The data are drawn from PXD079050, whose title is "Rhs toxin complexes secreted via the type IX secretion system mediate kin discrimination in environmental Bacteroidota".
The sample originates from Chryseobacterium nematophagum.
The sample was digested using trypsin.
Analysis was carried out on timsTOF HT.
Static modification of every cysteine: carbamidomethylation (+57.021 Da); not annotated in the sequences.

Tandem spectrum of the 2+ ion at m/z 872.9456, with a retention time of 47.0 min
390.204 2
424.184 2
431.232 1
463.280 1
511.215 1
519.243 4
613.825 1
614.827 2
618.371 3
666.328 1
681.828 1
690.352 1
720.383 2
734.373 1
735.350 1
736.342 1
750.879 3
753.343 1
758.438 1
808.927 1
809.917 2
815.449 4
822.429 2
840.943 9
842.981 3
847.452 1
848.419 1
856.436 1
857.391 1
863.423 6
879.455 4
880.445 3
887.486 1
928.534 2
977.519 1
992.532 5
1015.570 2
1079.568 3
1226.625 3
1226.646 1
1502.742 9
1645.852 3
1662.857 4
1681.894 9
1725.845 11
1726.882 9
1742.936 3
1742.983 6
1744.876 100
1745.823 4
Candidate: ELFEFSIGGM(ox)RPFAK
Confidence: 0.99
Also possible: n/a
Mods: oxidation on M10; Calculated monoisotopic mass: 1743.8654 Da; Intensity explained: 64%; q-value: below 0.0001; Measured neutral mass: 1743.877 Da
Ions assigned: 390.204 b_3 | 519.243 b_4 | 613.825 y_11^2 | 618.371 y_5 | 681.828 b_12-H2O^2 | 753.343 b_6 | 815.449 y_8-CH4SO | 822.429 y_7 | 840.943 prec-CH4SO^2 | 848.419 b_7-H2O | 879.455 y_8 | 928.534 y_9-CH4SO | 992.532 y_9 | 1015.570 y_10-CH4SO | 1079.568 y_10 | 1226.625 y_11 | 1502.742 y_13 | 1744.876 prec